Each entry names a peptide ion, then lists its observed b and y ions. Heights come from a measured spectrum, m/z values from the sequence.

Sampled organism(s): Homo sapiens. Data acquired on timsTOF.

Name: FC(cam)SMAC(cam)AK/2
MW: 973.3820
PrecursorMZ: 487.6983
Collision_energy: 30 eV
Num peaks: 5
378.18 49 y3
449.22 61 y4
580.26 25 y5
667.29 100 y6
827.32 86 y7

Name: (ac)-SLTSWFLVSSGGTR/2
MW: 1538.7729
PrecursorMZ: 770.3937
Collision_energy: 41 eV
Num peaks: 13
344.18 42 b3
390.21 64 y4
431.21 77 b4
477.24 46 y5
564.27 97 y6
617.29 30 b5
663.34 68 y7
764.36 40 b6
776.43 100 y8
877.45 17 b7
923.49 93 y9
1109.57 22 y10
1196.61 36 y11

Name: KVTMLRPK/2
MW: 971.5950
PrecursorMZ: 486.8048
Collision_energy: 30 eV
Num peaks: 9
147.11 26 y1
244.17 29 y2
400.27 13 y3
513.35 3 y4
644.39 6 y5
729.44 28 b6
745.44 100 y6
826.50 20 b7
844.51 79 y7